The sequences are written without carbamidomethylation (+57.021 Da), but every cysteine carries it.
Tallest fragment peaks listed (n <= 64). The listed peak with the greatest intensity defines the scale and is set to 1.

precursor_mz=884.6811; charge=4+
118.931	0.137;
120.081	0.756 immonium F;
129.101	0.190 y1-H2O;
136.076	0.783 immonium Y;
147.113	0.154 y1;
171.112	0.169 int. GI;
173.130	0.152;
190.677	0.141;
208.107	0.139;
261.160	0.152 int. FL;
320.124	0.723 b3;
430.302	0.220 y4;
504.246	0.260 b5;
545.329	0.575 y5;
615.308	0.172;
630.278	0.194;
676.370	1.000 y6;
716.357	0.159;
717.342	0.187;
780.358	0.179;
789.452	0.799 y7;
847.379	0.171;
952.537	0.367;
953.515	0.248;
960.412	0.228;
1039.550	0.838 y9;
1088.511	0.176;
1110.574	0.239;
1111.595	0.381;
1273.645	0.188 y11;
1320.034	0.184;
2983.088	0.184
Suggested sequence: GDFLASLENDIKPAFGTNQEDYASYIMN[+0.9840]GIIK (90%)
Mods: deamidation on N28 | Calculated monoisotopic mass: 3534.6865 Da | Mass error: +2.5 ppm | Bond coverage: 9 of 31 | Protein's organism: Rattus norvegicus | Precursor neutral mass: 3534.695 Da

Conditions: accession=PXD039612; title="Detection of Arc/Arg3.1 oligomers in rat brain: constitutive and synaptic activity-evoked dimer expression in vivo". Material from Rattus norvegicus was analysed. The digestion used trypsin. Run on Orbitrap Exploris 480, fragmented with HCD.